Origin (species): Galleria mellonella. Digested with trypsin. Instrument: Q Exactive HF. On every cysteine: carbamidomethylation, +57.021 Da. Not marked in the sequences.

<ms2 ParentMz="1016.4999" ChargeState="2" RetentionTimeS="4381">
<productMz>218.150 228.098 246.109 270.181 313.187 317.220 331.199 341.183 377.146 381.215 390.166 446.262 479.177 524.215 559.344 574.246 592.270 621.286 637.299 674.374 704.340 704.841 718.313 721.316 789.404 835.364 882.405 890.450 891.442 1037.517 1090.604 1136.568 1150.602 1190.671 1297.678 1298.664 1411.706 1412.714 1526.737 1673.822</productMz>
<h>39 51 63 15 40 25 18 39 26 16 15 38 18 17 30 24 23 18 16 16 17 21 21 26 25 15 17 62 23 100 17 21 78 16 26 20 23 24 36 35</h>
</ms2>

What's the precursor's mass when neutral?
Result 2030.985 Da; calc: (m/z − 1.00728) × 2.

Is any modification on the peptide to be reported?
Modifications to report: none.

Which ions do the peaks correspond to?
1037.517 → y9
1150.602 → y10
246.109 → b3
890.450 → y8
228.098 → b3-H2O
218.150 → y2
341.183 → b4-H2O
446.262 → y4
1526.737 → y13
1673.822 → y14
559.344 → y5
377.146 → FDN internal
1297.678 → y11
789.404 → y7
317.220 → y3
1412.714 → y12 isotope
1411.706 → y12
718.313 → b7-NH3
479.177 → FTDD internal
621.286 → b6
882.405 → b8
524.215 → FDNF internal
674.374 → y6

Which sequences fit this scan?
SGTIFDNFLFTDDIEVAK
Certainty: firm

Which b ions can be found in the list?
b3, b6 and b8.

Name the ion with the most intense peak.
m/z 1037.517, ion y9, the last 9 residues (FTDDIEVAK), charge 1+.

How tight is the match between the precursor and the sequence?
Calculation gives m/z 1016.4991, hence an error of +0.8 ppm.